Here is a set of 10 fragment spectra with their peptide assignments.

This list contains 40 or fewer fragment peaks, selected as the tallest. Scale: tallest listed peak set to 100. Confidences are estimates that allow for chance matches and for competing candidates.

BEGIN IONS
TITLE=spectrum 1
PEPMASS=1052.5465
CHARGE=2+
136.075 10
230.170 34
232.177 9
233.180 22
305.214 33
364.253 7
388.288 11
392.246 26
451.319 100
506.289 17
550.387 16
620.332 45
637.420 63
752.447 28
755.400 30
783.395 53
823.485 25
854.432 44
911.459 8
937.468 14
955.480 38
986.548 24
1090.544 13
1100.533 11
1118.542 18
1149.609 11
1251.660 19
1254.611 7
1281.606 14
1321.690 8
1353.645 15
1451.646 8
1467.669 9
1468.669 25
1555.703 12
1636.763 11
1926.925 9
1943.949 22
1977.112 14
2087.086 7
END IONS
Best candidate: (+304.21)-SNNYATYYADSVK(+304.21)
Match probability: 99%
Molecular formula: C82[13C]14H144N18[15N]4O30; Bond coverage: 12 of 12
Labelled peaks: y1 451.319, y2 550.387, y3 637.420, y4 752.447, y5 823.485, y6 986.548, y7 1149.609, y9 1321.690, b1 392.246, b2 506.289, b3 620.332, b4 783.395, b5 854.432, b6 955.480, b7 1118.542, b8 1281.606, b10 1467.669, b6-H2O 937.468, b7-H2O 1100.533, a1 364.253, a4 755.400, a7 1090.544, imm(Y) 136.075, cleaved tag 305.214

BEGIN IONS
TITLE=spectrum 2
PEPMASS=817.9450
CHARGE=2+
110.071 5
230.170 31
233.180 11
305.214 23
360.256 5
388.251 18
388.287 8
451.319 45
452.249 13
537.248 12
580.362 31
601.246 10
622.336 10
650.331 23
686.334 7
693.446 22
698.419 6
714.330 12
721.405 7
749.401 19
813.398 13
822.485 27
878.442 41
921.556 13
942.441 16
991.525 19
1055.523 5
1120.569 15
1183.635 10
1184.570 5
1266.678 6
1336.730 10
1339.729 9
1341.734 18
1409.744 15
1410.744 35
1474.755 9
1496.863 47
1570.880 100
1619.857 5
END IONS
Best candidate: [+304.2071]-M[+15.9949]C[+45.9877]LVEIEK[+304.2071]
Match probability: 90%
Species: Mus musculus
Labelled peaks: y1 451.319, y2 580.362, y3 693.446, y4 822.485, y5 921.556, y7 1183.635, b1 452.249, b2 601.246, b3 714.330, b4 813.398, b5 942.441, b6 1055.523, b7 1184.570, b2-CH4SO 537.248, b3-CH4SO 650.331, b4-CH4SO 749.401, b5-CH4SO 878.442, b6-CH4SO 991.525, b7-CH4SO 1120.569, a3 686.334, cleaved tag 305.214

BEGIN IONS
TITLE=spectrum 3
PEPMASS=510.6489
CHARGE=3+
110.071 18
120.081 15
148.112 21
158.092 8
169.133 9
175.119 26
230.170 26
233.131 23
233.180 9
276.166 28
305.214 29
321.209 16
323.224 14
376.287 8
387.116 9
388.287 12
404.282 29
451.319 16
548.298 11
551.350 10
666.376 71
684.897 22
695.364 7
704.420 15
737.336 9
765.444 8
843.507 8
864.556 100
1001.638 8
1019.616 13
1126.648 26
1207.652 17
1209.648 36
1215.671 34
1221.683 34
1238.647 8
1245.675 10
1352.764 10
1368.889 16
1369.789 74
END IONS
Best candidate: (+304.21)-VFDVTK(+304.21)GR
Match probability: 99%
Molecular formula: C57[13C]14H118N14[15N]4O18; Bond coverage: 5 of 7; Species: Mus musculus
Labelled peaks: y1 175.119, y5 864.556, y7 1126.648, b1 404.282, b2 551.350, b3 666.376, b4 765.444, y1-NH3 158.092, a1 376.287, imm(F) 120.081, cleaved tag 305.214

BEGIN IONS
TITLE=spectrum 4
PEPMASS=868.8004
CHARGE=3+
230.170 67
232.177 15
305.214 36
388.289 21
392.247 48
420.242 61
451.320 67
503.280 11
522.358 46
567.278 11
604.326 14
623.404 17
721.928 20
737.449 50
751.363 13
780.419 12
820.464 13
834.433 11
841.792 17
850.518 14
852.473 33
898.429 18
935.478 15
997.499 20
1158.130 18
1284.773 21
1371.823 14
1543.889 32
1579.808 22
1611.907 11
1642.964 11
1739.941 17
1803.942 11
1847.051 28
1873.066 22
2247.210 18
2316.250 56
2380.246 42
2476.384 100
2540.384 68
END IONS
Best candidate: (+304.21)-DM(+15.99)TM(+15.99)FVTASK(+304.21)DNTAK(+304.21)
Match probability: 99%
Molecular formula: C93[13C]21H189N21[15N]6O36S2; Bond coverage: 11 of 14; Species: Mus musculus
Labelled peaks: y1 451.320, y2 522.358, y3 623.404, y4 737.449, y5 852.473, y6 1284.773, y8++ 721.928, y9 1543.889, y10 1642.964, b1 420.242, b2 567.278, y12-CH4SO 1873.066, b2-CH4SO 503.280, b3-CH4SO 604.326, b4-CH4SO 751.363, b5-CH4SO 898.429, b6-CH4SO 997.499, b11-CH4SO 1803.942, a1 392.247, cleaved tag 305.214

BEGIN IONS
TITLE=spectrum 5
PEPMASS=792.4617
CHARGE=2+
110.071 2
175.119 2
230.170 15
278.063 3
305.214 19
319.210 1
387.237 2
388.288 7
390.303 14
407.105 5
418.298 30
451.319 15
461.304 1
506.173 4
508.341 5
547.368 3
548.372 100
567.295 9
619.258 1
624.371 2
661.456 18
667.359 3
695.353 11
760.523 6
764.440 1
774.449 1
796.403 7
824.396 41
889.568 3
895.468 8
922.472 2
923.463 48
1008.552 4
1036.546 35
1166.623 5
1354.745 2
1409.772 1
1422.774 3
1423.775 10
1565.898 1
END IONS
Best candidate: [+304.2071]-IC[+45.9877]QEVLPK[+304.2071]
Match probability: 90%
Species: Mus musculus
Labelled peaks: y1 451.319, y2 548.372, y3 661.456, y4 760.523, y5 889.568, y7 1166.623, b1 418.298, b2 567.295, b3 695.353, b4 824.396, b5 923.463, b6 1036.546, a1 390.303, a3 667.359, a4 796.403, a5 895.468, a6 1008.552, C[+45.9877]Q internal 278.063, C[+45.9877]QE internal 407.105, C[+45.9877]QEV internal 506.173, cleaved tag 305.214

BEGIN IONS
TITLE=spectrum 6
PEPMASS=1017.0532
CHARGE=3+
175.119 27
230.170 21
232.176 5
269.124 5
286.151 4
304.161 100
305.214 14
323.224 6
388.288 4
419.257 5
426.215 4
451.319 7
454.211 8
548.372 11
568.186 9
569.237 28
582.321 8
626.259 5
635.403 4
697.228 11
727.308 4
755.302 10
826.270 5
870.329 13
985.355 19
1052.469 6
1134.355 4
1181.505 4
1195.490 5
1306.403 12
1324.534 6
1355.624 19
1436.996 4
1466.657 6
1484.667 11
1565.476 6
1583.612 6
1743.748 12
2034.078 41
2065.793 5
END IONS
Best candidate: [+304.2071]-C[+45.9877]DGEDDC[+45.9877]GDGSDEPK[+304.2071]EEC[+45.9877]DER
Match probability: 90%
Species: Mus musculus
Labelled peaks: y1 175.119, y2 304.161, y4 568.186, y5 697.228, y6 826.270, y8 1355.624, y9 1484.667, y12 1743.748, b1 454.211, b2 569.237, b3 626.259, b4 755.302, b5 870.329, b6 985.355, b7 1134.355, b9 1306.403, b12 1565.476, y2-H2O 286.151, y9-H2O 1466.657, a1 426.215, a4 727.308, PK[+304.2071]EEC[+45.9877]D internal 1052.469, cleaved tag 305.214

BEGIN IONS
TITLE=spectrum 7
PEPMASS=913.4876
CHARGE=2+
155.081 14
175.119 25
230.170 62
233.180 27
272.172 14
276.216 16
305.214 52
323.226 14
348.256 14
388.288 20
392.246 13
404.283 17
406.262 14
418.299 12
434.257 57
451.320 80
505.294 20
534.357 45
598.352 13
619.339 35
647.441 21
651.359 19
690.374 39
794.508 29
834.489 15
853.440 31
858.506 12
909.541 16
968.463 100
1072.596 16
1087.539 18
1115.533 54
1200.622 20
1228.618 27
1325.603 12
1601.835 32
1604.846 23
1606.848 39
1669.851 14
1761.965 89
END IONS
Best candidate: (+304.21)-EANAYDFIM(+15.99)K(+304.21)
Match probability: 99%
Molecular formula: C70[13C]14H130N14[15N]4O24S; Bond coverage: 9 of 9
Labelled peaks: y1 451.320, y2 598.352, y4 858.506, b1 434.257, b2 505.294, b3 619.339, b4 690.374, b5 853.440, b6 968.463, b7 1115.533, b8 1228.618, y2-CH4SO 534.357, y3-CH4SO 647.441, y4-CH4SO 794.508, y5-CH4SO 909.541, y6-CH4SO 1072.596, a1 406.262, a7 1087.539, a8 1200.622, cleaved tag 305.214

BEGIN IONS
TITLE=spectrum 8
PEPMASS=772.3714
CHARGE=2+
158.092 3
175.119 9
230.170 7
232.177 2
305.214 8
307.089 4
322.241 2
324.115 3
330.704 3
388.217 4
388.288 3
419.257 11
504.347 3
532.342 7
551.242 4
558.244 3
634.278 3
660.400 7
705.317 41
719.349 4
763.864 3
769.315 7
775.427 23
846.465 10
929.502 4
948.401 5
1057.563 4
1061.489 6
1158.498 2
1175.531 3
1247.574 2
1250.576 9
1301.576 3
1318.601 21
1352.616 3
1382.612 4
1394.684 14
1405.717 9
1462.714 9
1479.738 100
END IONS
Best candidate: [+304.2071]-NLQDAM[+15.9949]QVC[+45.9877]R
Match probability: 90%
Species: Mus musculus
Labelled peaks: y1 175.119, y2 324.115, y4 551.242, y6 769.315, b1 419.257, b2 532.342, b3 660.400, b4 775.427, b5 846.465, y1-NH3 158.092, y2-NH3 307.089, y5-CH4SO 634.278, y6-CH4SO 705.317, y8-CH4SO 948.401, y9-CH4SO 1061.489, b6-CH4SO 929.502, b7-CH4SO 1057.563, a2 504.347, precursor-NH3++ 763.864, cleaved tag 305.214

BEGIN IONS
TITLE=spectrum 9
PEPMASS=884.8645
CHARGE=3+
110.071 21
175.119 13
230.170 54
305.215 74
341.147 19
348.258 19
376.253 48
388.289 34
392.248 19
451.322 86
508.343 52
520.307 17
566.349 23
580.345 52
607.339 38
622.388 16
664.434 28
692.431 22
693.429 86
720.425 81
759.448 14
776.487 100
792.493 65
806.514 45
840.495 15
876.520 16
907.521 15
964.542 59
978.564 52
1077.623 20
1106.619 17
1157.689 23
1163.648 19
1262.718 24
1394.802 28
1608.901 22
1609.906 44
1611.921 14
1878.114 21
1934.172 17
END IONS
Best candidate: (+304.21)-SQSLPGADSLLAK(+304.21)PIDK(+304.21)
Match probability: 90%
Molecular formula: C100[13C]21H205N23[15N]6O35; Bond coverage: 7 of 16; Species: Mus musculus
Labelled peaks: y1 451.322, y2 566.349, y4 776.487, b1 392.248, b2 520.307, b3 607.339, b4 720.425, a4 692.431, PGAD internal 341.147, cleaved tag 305.215

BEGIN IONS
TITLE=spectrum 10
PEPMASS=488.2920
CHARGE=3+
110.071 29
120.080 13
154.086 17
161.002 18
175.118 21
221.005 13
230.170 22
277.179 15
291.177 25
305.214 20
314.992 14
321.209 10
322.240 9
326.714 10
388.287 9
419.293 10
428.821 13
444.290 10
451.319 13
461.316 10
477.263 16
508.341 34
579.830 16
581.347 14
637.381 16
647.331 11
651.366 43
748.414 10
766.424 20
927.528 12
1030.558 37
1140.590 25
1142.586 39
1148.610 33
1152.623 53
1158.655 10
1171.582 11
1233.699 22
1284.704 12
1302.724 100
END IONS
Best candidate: (+304.21)-RHVEEGK(+304.21)
Match probability: 99%
Molecular formula: C51[13C]14H109N15[15N]4O18; Bond coverage: 5 of 6; Species: Mus musculus
Labelled peaks: y1 451.319, y2 508.341, y3 637.381, y4 766.424, b1 461.316, y4-H2O 748.414, b2-NH3 581.347, b2-NH3++ 291.177, imm(H) 110.071, cleaved tag 305.214

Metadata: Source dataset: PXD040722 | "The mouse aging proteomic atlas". The sample is from Mus musculus. Proteins were digested with trypsin. What were the spectra measured on? Orbitrap Fusion Lumos.